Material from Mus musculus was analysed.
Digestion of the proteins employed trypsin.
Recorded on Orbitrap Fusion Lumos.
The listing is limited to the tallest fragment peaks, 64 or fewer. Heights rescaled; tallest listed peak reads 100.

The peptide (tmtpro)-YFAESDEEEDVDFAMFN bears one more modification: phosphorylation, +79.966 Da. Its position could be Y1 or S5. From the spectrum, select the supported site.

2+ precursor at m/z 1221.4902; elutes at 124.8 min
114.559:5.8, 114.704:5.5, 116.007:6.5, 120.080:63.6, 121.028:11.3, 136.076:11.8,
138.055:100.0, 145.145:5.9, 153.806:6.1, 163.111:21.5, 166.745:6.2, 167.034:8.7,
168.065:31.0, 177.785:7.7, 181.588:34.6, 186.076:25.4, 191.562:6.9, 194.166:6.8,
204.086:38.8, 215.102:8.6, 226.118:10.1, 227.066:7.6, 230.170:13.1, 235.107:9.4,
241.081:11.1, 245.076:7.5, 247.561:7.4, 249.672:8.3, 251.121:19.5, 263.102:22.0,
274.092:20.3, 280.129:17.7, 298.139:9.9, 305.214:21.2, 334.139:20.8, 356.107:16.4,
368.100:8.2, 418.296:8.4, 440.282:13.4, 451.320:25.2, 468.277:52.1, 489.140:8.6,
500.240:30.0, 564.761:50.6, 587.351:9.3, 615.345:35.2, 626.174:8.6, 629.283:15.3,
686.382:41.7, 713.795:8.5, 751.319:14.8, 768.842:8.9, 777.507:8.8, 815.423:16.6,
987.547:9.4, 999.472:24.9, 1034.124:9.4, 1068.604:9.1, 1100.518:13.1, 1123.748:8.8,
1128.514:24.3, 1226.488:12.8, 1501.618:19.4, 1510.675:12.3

The peptide is (tmtpro)-YFAES(ph)DEEEDVDFAMFN, with the modification on S5. On the basis of b1 at 468.277, b2 at 615.345 and b3 at 686.382, the site that fits is S5, not Y1.

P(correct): 0.99
Assigned peaks:
120.080 Imm-F
468.277 b1
686.382 b3
615.345 b2
999.472 b6-H3PO4
1128.514 b7-H3PO4
263.102 y2-NH3
305.214 whole tag
334.139 int(DFA)
1501.618 b10-H3PO4
280.129 y2
815.423 b4
440.282 a1
1226.488 b7
136.076 Imm-Y
587.351 a2